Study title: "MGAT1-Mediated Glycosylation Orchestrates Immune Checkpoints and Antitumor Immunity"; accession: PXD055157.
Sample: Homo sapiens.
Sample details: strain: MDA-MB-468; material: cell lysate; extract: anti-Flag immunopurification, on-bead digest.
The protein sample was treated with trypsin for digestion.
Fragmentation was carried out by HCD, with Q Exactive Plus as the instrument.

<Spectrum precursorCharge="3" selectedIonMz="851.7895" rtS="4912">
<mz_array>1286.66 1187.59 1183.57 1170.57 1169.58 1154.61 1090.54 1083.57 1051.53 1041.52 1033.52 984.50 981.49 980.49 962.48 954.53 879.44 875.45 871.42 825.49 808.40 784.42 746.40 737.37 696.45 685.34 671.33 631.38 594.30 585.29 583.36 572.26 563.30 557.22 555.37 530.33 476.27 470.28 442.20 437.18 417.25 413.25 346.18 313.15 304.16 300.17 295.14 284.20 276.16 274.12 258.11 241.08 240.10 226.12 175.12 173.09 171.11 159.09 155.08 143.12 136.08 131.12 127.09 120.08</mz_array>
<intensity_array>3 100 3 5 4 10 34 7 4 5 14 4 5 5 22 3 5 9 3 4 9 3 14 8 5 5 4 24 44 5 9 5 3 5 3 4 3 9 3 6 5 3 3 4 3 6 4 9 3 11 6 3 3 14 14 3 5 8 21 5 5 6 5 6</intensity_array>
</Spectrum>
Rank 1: GLLWLLEEEALVPGASEDTLLER
ID confidence: 99%
Formula: C115H185N27O38; Calculated monoisotopic mass: 2552.3374 Da; Mass error: +3.6 ppm; Intensity explained: 77%; Cleavages seen: 21 of 22; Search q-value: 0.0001; Protein: Unconventional myosin-XVIIIa (MYO18A, Q92614); Order not shown by the fragments: G1-L2
What each peak is: 175.12: y1, 304.16: y2, 417.25: y3, 530.33: y4, 631.38: y5, 746.40: y6, 875.45: y7, 962.48: y8, 1033.52: y9, 1090.54: y10, 1187.59: y11, 594.30: y11++, 1286.66: y12, 171.11: b2, 284.20: b3, 470.28: b4, 583.36: b5, 696.45: b6, 825.49: b7, 954.53: b8, 1083.57: b9, 1154.61: b10, 1169.58: y11-H2O, 1170.57: y11-NH3, 585.29: y11-H2O++, 143.12: a2, 555.37: a5, 127.09: int. PG-CO, 155.08: int. PG, 226.12: int. PGA, 300.17: int. LW, 313.15: int. PGAS, 413.25: int. LLW, 442.20: int. PGASE, 557.22: int. PGASED, 159.09: imm. W
Likely interfering peptide: LC[+57.0215]YVALDFEQEMATAASSSSLEK/3 at m/z 850.73, with 274.12: b2, 276.16: y2, 437.18: b3, 476.27: y4, 563.30: y5, 737.37: y7, 808.40: y8, 879.44: y9, 980.49: y10, 1051.53: y11